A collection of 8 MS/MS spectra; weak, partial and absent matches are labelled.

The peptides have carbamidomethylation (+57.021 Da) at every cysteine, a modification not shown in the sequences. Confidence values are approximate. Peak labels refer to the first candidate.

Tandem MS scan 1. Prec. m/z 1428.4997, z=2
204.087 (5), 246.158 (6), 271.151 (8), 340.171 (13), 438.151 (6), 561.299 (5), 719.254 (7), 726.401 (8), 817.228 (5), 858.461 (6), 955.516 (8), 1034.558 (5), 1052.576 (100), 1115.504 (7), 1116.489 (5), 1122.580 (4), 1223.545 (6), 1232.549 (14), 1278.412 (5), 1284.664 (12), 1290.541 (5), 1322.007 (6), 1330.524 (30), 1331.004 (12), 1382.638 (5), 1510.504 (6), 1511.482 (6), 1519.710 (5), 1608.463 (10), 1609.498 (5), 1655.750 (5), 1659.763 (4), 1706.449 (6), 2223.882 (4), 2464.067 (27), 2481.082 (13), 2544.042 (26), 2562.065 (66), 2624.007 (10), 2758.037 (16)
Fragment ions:
| m/z | ion |
|---|---|
| 246.158 | y_2 |
| 561.299 | y_5 |
| 858.461 | y_8 |
| 955.516 | y_9 |
| 1052.576 | y_10 |
| 1382.638 | y_12 |
| 271.151 | b_2 |
| 438.151 | b_3 |
| 817.228 | b_6 |
| 1034.558 | y_10-H2O |
| 1284.664 | y_12-H3PO4 |
| 1659.763 | y_15-H3PO4 |
| 340.171 | b_3-H3PO4 |
| 719.254 | b_6-H3PO4 |
| 1706.449 | b_13-H3PO4 |
Hits:
1. NRS[Phospho]PS[Phospho]DS[Phospho]DMEDYS[Phospho]PPPSLSEVAR, 90%
PTMs: phosphorylation on S3, phosphorylation on S5, phosphorylation on S7 and phosphorylation on S13; From protein: Nipped-B-like protein (NIPBL, Q6KC79); Order taken from the database: N1-R2, P4-D6, S7-D11, Y12-S13, P16-L18, S19-V21, A22-R23

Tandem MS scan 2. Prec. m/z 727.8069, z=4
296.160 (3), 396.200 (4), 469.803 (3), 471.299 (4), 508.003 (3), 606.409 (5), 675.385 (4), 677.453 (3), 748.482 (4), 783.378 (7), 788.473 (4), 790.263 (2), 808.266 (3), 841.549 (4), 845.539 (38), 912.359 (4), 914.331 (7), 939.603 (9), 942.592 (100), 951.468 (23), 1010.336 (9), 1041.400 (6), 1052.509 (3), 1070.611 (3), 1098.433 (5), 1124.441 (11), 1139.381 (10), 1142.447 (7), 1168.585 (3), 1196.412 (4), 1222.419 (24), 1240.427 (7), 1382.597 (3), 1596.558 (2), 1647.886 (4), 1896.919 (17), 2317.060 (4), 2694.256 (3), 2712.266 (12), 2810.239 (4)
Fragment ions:
| m/z | ion |
|---|---|
| 783.378 | y_6 |
| 951.468 | y_8 |
| 1052.509 | y_9 |
| 1896.919 | y_17 |
| 2317.060 | y_20 |
| 1596.558 | b_13 |
| 914.331 | b_7-H3PO4 |
| 790.263 | b_13-NH3++ |
Hits:
1. RTS[Phospho]S[Phospho]PRS[Phospho]PPSSSEIFTPAHEENVR, 25%
2. RT[Phospho]SS[Phospho]PRS[Phospho]PPSSSEIFTPAHEENVR, 20%
3. RT[Phospho]S[Phospho]SPRS[Phospho]PPSSSEIFTPAHEENVR, 5%
4. none of these, 50%
These differ only in where the modification sits.

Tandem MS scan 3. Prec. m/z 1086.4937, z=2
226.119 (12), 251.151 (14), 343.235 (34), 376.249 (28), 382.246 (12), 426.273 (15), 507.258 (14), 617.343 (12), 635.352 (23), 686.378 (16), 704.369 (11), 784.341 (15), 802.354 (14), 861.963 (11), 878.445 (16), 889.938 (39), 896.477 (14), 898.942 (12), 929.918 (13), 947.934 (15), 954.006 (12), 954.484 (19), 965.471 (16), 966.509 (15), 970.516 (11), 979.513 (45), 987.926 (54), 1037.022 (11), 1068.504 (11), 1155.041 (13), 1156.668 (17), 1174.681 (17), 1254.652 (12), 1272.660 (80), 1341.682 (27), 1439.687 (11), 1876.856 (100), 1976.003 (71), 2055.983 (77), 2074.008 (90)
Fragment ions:
| m/z | ion |
|---|---|
| 343.235 | y_3 |
| 878.445 | y_8 |
| 965.471 | y_9 |
| 1272.660 | y_12 |
| 1439.687 | y_13 |
| 954.484 | y_18++ |
| 426.273 | y_4-H3PO4 |
| 1174.681 | y_12-H3PO4 |
| 1254.652 | y_12-H2O |
| 1341.682 | y_13-H3PO4 |
| 861.963 | y_17-H3PO4++ |
| 954.006 | y_19-H3PO4++ |
| 507.258 | b_6-H3PO4 |
| 635.352 | b_7-H3PO4 |
| 802.354 | b_8-H3PO4 |
| 382.246 | internal GPVK |
Hits:
1. S[Phospho]PSGPVKS[Phospho]PPLSPVGTT[Phospho]PVK, 90%
2. S[Phospho]PSGPVKS[Phospho]PPLSPVGT[Phospho]TPVK, 10%
These differ only in where the modification sits.
PTMs: phosphorylation on S1, phosphorylation on S8 and phosphorylation on T17; From protein: Ashwin (C2orf49, Q9BVC5); Order taken from the database: S1-P2, S3-K7, P9-L11, P13-T17, P18-K20

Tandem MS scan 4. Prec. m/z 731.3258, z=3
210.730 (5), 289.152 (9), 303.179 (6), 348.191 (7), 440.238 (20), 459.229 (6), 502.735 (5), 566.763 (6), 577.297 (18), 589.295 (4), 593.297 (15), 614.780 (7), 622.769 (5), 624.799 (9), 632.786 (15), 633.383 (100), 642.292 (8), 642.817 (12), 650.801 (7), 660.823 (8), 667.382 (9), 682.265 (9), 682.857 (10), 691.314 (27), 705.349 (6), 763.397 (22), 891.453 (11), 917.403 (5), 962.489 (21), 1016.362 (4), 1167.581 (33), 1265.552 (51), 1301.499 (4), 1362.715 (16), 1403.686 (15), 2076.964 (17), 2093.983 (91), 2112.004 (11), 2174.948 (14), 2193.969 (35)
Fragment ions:
| m/z | ion |
|---|---|
| 303.179 | y_2 |
| 440.238 | y_3 |
| 577.297 | y_4 |
| 289.152 | y_4++ |
| 763.397 | y_6 |
| 891.453 | y_7 |
| 962.489 | y_8 |
| 589.295 | y_10++ |
| 1403.686 | y_12 |
| 459.229 | b_4 |
| 1301.499 | b_11 |
| 691.314 | b_6-H3PO4 |
| 917.403 | b_8-H3PO4 |
| 502.735 | b_9-H3PO4++ |
| 566.763 | b_10-H3PO4++ |
Hits:
1. TSNRYS[Phospho]PESQAQSVHHQR, 95%
PTMs: phosphorylation on S6; From protein: Nuclear receptor corepressor 1 (NCOR1, O75376); Order taken from the database: T1-R4, Y5-S6, P7-E8, S9-Q10, S13-V14, Q17-R18

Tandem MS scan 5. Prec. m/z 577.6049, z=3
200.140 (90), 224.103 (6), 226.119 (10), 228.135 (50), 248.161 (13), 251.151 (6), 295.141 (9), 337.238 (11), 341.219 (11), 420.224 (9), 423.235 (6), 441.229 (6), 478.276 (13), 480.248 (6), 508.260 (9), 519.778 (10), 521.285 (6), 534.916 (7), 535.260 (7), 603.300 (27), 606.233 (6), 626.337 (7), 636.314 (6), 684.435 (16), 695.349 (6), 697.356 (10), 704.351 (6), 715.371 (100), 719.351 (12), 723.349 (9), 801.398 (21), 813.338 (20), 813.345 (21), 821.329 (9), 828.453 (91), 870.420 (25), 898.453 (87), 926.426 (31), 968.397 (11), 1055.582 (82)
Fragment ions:
| m/z | ion |
|---|---|
| 248.161 | y_2 |
| 603.300 | y_5 |
| 704.351 | y_6 |
| 801.398 | y_7 |
| 898.453 | y_8 |
| 626.337 | y_11++ |
| 534.916 | y_14+++ |
| 226.119 | b_3 |
| 295.141 | b_4-H2O |
Hits:
1. AGPSS[Phospho]PQKPPTPEETK, 55%
2. AGPS[Phospho]SPQKPPTPEETK, 35%
These differ only in where the modification sits.
From protein: DNA repair protein XRCC1 (XRCC1, P18887)

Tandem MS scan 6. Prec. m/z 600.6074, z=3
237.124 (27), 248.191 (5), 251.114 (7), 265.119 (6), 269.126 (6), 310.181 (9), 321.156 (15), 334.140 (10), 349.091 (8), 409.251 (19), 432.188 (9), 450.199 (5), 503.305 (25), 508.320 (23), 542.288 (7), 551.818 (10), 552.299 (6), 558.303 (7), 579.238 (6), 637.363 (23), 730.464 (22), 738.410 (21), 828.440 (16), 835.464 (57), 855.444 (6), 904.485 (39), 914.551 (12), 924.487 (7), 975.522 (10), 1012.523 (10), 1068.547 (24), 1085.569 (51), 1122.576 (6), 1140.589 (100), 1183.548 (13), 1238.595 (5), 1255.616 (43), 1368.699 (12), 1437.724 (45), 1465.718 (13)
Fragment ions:
| m/z | ion |
|---|---|
| 558.303 | y_5 |
| 542.288 | y_10++ |
| 1140.589 | y_11 |
| 1255.616 | y_12 |
| 1368.699 | y_13 |
| 265.119 | b_2 |
| 855.444 | y_8-NH3 |
| 1122.576 | y_11-H2O |
| 1238.595 | y_12-NH3 |
| 1437.724 | y_14-H3PO4 |
| 334.140 | b_3-H3PO4 |
| 237.124 | a_2 |
| 269.126 | internal GPN |
Hits:
1. TYS[Phospho]IDGPNASRPQSAR, 85%
2. T[Phospho]YSIDGPNASRPQSAR, 5%
These differ only in where the modification sits.
PTMs: phosphorylation on S3; From protein: Erbin (ERBIN, Q96RT1); Order taken from the database: T1-Y2, P7-R11, P12-R16

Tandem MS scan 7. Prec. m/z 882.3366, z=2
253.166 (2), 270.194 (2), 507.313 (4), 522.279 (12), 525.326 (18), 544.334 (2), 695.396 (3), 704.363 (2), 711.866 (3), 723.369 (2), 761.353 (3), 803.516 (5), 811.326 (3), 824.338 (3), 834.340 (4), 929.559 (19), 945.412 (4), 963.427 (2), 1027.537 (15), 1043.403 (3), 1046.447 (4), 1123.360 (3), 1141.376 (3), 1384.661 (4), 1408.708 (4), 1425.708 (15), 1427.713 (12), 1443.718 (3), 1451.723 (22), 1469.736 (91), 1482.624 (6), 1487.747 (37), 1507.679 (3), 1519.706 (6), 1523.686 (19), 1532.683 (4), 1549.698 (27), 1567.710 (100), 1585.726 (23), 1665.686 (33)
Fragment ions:
| m/z | ion |
|---|---|
| 525.326 | y_4 |
| 270.194 | b_2 |
| 522.279 | b_4 |
| 507.313 | y_4-H2O |
| 695.396 | y_6-H3PO4 |
| 253.166 | b_2-NH3 |
| 1141.376 | b_9-H3PO4 |
Hits:
1. IRHDS[Phospho]S[Phospho]DTS[Phospho]PPRR, 70%
2. IRHDS[Phospho]S[Phospho]DT[Phospho]SPPRR, 5%
3. none of these, 25%
These differ only in where the modification sits.

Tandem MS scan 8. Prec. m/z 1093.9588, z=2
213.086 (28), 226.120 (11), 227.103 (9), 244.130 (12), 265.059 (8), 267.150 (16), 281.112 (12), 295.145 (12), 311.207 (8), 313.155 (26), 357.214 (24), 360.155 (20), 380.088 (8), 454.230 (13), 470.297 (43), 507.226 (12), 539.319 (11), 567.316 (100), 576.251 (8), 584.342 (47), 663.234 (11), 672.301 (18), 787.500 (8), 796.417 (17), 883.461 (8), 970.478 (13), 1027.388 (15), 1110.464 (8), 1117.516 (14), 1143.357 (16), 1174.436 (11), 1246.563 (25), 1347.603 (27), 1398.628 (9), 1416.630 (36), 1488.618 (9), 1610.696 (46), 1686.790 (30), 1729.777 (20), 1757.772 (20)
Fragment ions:
| m/z | ion |
|---|---|
| 313.155 | y_2 |
| 672.301 | y_5 |
| 244.130 | b_2 |
| 357.214 | b_3 |
| 470.297 | b_4 |
| 584.342 | b_5 |
| 796.417 | b_7 |
| 883.461 | b_8 |
| 970.478 | b_9 |
| 1117.516 | b_10 |
| 1246.563 | b_11 |
| 1347.603 | b_12 |
| 295.145 | y_2-H2O |
| 226.120 | b_2-H2O |
| 227.103 | b_2-NH3 |
| 567.316 | b_5-NH3 |
| 1416.630 | b_13-H3PO4 |
| 213.086 | internal PD |
| 265.059 | internal S[Phospho]P |
| 360.155 | internal PDF |
| 380.088 | internal S[Phospho]PD |
| 507.226 | internal PDFF |
Hits:
1. KDILNPDSSM[Oxidation]ETS[Phospho]PDFFF via the M+1 peak, 98%
PTMs: oxidation on M10 and phosphorylation on S13; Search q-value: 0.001; From protein: Gamma-interferon-inducible protein 16 (IFI16, Q16666); Order taken from the database: K1-D2, P6-D7, P14-F16

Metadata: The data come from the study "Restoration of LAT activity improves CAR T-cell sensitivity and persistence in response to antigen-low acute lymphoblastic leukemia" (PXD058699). Biological source: Homo sapiens. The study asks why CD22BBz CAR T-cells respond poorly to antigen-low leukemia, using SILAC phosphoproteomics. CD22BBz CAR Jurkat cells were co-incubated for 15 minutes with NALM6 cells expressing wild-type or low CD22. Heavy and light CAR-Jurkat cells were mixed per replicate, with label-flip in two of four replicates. Cleavage enzyme: trypsin. MS instrument: Q Exactive HF-X. Fragment m/z values are singly charged equivalents where a charge could be assigned, and as recorded otherwise.